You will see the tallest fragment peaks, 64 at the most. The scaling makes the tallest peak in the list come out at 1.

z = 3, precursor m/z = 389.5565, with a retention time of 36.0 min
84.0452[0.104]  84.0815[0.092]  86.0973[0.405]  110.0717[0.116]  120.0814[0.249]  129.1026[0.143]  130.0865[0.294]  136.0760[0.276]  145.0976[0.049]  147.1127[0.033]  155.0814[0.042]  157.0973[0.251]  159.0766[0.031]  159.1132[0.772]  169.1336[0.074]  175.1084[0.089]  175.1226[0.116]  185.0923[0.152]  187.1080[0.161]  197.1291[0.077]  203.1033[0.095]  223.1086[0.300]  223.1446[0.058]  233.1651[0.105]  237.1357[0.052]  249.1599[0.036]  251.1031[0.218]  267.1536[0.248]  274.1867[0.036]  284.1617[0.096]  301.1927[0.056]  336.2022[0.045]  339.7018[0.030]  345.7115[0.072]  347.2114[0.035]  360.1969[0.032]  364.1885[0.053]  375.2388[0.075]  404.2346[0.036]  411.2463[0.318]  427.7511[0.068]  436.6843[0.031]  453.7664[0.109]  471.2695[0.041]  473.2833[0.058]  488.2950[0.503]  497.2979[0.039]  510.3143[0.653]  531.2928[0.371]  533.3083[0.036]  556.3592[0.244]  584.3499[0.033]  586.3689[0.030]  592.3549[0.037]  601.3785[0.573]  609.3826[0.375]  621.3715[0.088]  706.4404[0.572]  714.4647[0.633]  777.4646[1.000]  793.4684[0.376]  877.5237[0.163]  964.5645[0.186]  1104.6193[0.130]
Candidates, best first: {"TTSYLIGRQK": "secure"}
Modifications: none
Calculated mass: 1165.6455 Da
Precursor mass error: +1.8 ppm
Explained intensity: 33%
Bonds covered: 7 of 9
Observed mass: 1165.648 Da
Order not shown by the fragments: G7-Q9
What each peak is:
  147.1127 y1
  488.2950 y4
  601.3785 y5
  301.1927 y5++
  714.4647 y6
  877.5237 y7
  964.5645 y8
  533.3083 y9++
  203.1033 b2
  129.1026 y1-H2O
  130.0865 y1-NH3
  471.2695 y4-NH3
  584.3499 y5-NH3
  185.0923 b2-H2O
  175.1084 a2
  364.1885 int SYL
  84.0452 Q-NH3 immonium
  84.0815 K-NH3 immonium
  86.0973 L/I immonium
  136.0760 Y immonium

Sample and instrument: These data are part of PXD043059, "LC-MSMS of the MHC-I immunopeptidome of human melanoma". The sample material stems from Homo sapiens. Conditions of this sample: extract: MHC class I immunoprecipitated peptides. Digestion protocol: none (no protease). Instrument = orbitrap.